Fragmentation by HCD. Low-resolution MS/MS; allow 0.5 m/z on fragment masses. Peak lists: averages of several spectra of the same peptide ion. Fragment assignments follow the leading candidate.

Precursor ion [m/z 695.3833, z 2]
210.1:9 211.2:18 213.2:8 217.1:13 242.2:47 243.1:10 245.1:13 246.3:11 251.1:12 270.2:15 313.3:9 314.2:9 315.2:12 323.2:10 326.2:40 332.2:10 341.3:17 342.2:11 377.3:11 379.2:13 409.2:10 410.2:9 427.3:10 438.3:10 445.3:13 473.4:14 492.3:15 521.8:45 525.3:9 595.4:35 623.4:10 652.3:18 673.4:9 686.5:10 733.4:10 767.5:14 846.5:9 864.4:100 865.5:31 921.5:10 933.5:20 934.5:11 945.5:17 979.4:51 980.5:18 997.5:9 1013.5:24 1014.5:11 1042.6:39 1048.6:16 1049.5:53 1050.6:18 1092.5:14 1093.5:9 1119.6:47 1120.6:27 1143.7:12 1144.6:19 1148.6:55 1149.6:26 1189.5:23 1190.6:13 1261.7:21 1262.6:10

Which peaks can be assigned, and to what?
377.3 y3
492.3 y4
623.4 y5
921.5 y8
1049.5 y10
525.3 y10++
1148.6 y11
1261.7 y12
242.2 b2
341.3 b3
767.5 b8
1013.5 b10
1144.6 b11
323.2 b3-H2O
313.3 a3
686.5 prec-H2O++
1014.5 b10 iso1
1050.6 y10 iso1
1149.6 y11 iso1
1262.6 y12 iso1

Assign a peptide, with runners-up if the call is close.
KLVGANIAMDMVK (99%)

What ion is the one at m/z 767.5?
Peak at m/z 767.5, assigned b8: the first 8 residues (KLVGANIA), charge 1+.

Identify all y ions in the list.
y3, y4, y5, y8, y10, y11 and y12.

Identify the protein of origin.
5,10-methylenetetrahydrofolate reductase (metF, P0AEZ1), residues 250 to 262.

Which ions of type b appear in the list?
b2, b3, b8, b10 and b11.